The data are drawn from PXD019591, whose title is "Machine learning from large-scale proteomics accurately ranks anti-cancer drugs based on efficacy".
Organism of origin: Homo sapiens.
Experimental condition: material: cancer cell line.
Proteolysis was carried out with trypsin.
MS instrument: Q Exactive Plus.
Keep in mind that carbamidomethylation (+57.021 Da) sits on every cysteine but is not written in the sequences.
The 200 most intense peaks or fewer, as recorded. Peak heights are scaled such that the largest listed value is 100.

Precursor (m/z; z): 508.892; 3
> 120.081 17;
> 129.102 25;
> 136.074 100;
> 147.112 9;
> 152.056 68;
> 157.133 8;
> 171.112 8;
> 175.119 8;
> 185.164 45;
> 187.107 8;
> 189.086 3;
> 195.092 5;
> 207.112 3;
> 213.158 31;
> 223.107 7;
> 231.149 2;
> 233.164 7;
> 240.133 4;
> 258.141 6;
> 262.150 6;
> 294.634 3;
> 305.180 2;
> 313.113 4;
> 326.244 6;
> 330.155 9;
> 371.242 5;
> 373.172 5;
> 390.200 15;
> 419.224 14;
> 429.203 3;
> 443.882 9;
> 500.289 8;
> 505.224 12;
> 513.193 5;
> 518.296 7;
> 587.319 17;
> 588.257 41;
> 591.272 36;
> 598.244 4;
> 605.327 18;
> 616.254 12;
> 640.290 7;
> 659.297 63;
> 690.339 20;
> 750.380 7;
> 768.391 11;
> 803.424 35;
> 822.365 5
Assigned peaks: imm. F at 120.081, y1-H2O at 129.102, imm. Y at 136.074, y1 at 147.112, y2-H2O at 258.141, y5-H3PO4^2 at 294.634, y6-H3PO4^2 at 330.155, b3-H2O at 371.242, y3-NH3 at 373.172, y3 at 390.200, b4-H2O at 500.289, y4 at 505.224, b4 at 518.296, b5-H2O at 587.319, y5-H3PO4 at 588.257, b5 at 605.327, b10-H2O^2 at 616.254, y6-H3PO4 at 659.297, b6-H2O at 750.380, b6 at 768.391, y7-H3PO4 at 822.365
Leading candidate: KFLESYAT(+79.97)DNEK
How sure: secure, 99%
Modifications: phosphorylation on T8 | Molecular formula: C64H98N15O26P | Monoisotopic mass: 1523.6545 Da | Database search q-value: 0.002 | Protein's organism: Homo sapiens | Measured neutral mass: 1523.654 Da | Order not fixed by the main ion series: K1-E4, A7-T8, N10-E11